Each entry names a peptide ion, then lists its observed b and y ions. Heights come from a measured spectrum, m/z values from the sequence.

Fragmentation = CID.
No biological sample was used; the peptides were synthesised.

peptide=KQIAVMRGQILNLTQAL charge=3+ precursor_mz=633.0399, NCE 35
203.139	5	y2
221.145	1	b4^2
257.161	1	b2
331.198	3	y3
336.199	1	b6^2
370.245	1	b3
414.250	2	b7^2
432.245	4	y4
441.282	1	b4
506.790	2	b9^2
540.350	1	b5
545.329	3	y5
563.332	4	b10^2
619.874	8	b11^2
659.372	2	y6
671.391	1	b6
676.895	8	b12^2
679.385	1	y12^2
733.437	26	b13^2
764.437	1	y14^2
772.456	2	y7
783.961	26	b14^2
820.979	1	y15^2
827.492	6	b7
847.990	100	b15^2
883.509	65	b16^2
884.513	23	b8
885.540	4	y8
1012.572	1	b9
1013.599	1	y9
1070.620	1	y10
1125.656	1	b10
1465.867	1	b13

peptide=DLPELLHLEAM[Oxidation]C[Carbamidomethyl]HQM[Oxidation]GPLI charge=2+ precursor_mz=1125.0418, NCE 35
342.239	1	y3
399.260	3	y4
455.214	4	b4
546.296	6	y5
566.306	1	b10^2
568.298	10	b5
595.262	1	y10^2
674.354	8	y6
681.382	11	b6
716.325	1	y12^2
788.368	5	b13^2
811.413	10	y7
818.441	20	b7
841.397	6	y14^2
925.915	8	b15^2
931.525	27	b8
954.426	29	b16^2
962.460	3	y16^2
971.444	20	y8
1002.952	20	b17^2
1010.986	12	y17^2
1060.567	100	b9
1067.528	6	y18^2
1118.479	1	y9
1131.604	7	b10
1189.516	18	y10
1278.640	10	b11
1318.559	14	y11
1431.643	9	y12
1438.671	8	b12
1568.702	9	y13
1575.729	5	b13
1681.786	2	y14
1703.788	5	b14
1794.870	1	y15
1850.823	1	b15
1907.845	1	b16
1923.913	1	y16

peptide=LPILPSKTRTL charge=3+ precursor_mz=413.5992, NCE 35
132.102	1	y1
195.129	1	y3^2
211.144	4	b2
233.150	3	y2
245.653	1	y4^2
309.700	1	y5^2
324.228	2	b3
353.216	1	y6^2
375.250	3	b7^2
389.251	1	y3
401.743	8	y7^2
437.312	1	b4
458.285	7	y8^2
490.298	19	y4
514.827	41	y9^2
534.365	1	b5
554.348	5	b10^2
563.353	100	y10^2
618.393	1	y5
621.397	1	b6
705.425	1	y6
749.492	1	b7
802.478	2	y7
915.562	1	y8
1028.646	1	y9

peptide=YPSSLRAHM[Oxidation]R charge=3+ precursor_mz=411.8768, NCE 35
161.581	1	y2^2
175.119	2	y1
230.110	1	y3^2
261.123	14	b2
265.629	1	y4^2
322.154	1	y2
343.679	2	y5^2
348.155	3	b3
352.690	2	b6^2
388.208	1	b7^2
400.221	37	y6^2
435.187	1	b4
443.737	14	y7^2
459.213	1	y3
487.253	96	y8^2
530.250	3	y4
530.256	3	b9^2
535.780	100	y9^2
548.271	1	b5
686.352	1	y5
704.373	1	b6
799.436	1	y6

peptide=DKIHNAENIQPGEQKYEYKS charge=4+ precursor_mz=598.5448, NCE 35
179.110	1	b3^2
199.108	1	y3^2
203.443	1	b5^3
227.122	2	b6^3
234.145	4	y2
244.129	4	b2
247.640	3	b4^2
270.136	1	b7^3
273.141	1	y6^3
304.661	5	b5^2
308.151	1	b8^3
340.180	9	b6^2
345.161	2	y5^2
357.213	4	b3
377.849	1	y9^3
388.532	2	b10^3
397.208	20	y3
404.701	15	b7^2
409.208	3	y6^2
439.890	2	b12^3
461.723	28	b8^2
473.237	6	y7^2
482.904	1	b13^3
490.581	5	y12^3
494.272	17	b4
518.265	31	b9^2
525.590	11	b14^3
528.595	9	y13^3
537.759	10	y8^2
566.269	15	y9^2
568.288	12	b15^3
582.294	50	b10^2
608.315	4	b5
614.796	100	y10^2
622.643	3	b16^3
630.820	1	b11^2
633.302	6	y16^3
678.825	17	y11^2
678.989	17	y17^3
679.352	30	b6
689.314	15	y5
716.683	27	y18^3
720.012	7	b18^3
723.852	10	b13^2
735.367	26	y12^2
759.382	3	y19^3
762.710	16	b19^3
787.882	13	b14^2
792.389	55	y13^2
808.395	9	b7
817.409	5	y6
851.929	3	b15^2
856.910	27	y14^2
892.429	11	y15^2
922.438	11	b8
933.461	2	b16^2
945.468	3	y7
949.450	7	y16^2
997.982	7	b17^2
1035.522	8	b9
1074.510	2	y8
1074.521	2	y18^2
1079.514	2	b18^2
1131.532	1	y9
1143.561	1	b19^2
1163.580	7	b10
1228.584	6	y10
1260.633	1	b11
1317.655	1	b12
1356.643	1	y11
1446.697	1	b13
1469.727	1	y12

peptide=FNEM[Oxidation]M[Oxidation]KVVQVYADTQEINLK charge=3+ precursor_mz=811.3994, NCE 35
244.166	6	y4^2
260.197	9	y2
262.119	5	b2
374.240	48	y3
391.161	11	b3
407.167	10	b6^2
423.240	11	y7^2
487.324	28	y4
506.236	13	b8^2
516.272	5	y9^2
538.197	25	b4
570.265	44	b9^2
597.804	26	y10^2
616.366	36	y5
619.799	92	b10^2
647.338	15	y11^2
685.232	7	b5
701.331	78	b11^2
711.367	16	y12^2
736.849	60	b12^2
744.425	37	y6
760.901	16	y13^2
794.363	83	b13^2
844.887	23	b14^2
845.473	44	y7
874.483	56	y15^2
908.916	46	b15^2
912.395	16	b7
960.500	82	y8
973.437	54	b16^2
1011.464	28	b8
1021.518	25	y17^2
1031.537	100	y9
1086.040	21	y18^2
1087.001	49	b18^2
1139.522	19	b9
1143.061	3	y19^2
1194.600	57	y10
1238.591	16	b10
1293.668	16	y11
1401.654	5	b11
1421.727	3	y12
1472.691	2	b12
1520.796	1	y13

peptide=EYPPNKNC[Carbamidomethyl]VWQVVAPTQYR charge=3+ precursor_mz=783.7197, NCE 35
284.148	1	y4^2
293.113	1	b2
332.674	2	y5^2
338.182	2	y2
368.193	2	y6^2
390.166	1	b3
417.727	1	y7^2
422.203	1	b7^2
466.241	1	y3
467.261	1	y8^2
487.219	1	b4
502.219	1	b8^2
531.291	3	y9^2
567.289	3	y4
601.262	2	b5
624.330	10	y10^2
644.793	4	b10^2
664.341	95	y5
708.822	21	b11^2
729.357	2	b6
735.378	73	y6
753.880	4	y12^2
758.356	92	b12^2
834.447	100	y7
843.400	88	b7
843.409	88	b14^2
874.949	1	y14^2
891.935	1	b15^2
931.970	1	y15^2
933.515	23	y8
942.459	1	b16^2
1003.430	2	b8
1061.574	7	y9
1088.020	2	b18^2
1102.499	7	b9
1110.555	1	y18^2
1247.653	3	y10
1288.578	3	b10
1416.636	1	b11
1515.705	1	b12
1614.773	1	b13
1685.810	1	b14

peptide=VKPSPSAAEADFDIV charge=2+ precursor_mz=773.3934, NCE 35
228.171	6	b2
231.170	3	y2
325.223	1	b3
334.192	1	b7^2
346.197	1	y3
412.255	3	b4
434.232	1	b9^2
469.751	1	b10^2
493.266	5	y4
509.308	1	b5
527.264	6	b11^2
596.340	4	b6
658.312	83	b13^2
667.377	9	b7
679.330	12	y6
714.854	100	b14^2
723.859	10	y14^2
738.414	14	b8
808.372	5	y7
867.457	25	b9
879.409	4	y8
938.494	19	b10
950.447	1	y9
1037.479	1	y10
1053.521	24	b11
1134.531	8	y11
1200.589	16	b12
1221.563	1	y12
1315.616	34	b13
1318.616	72	y13
1428.701	1	b14
1446.711	1	y14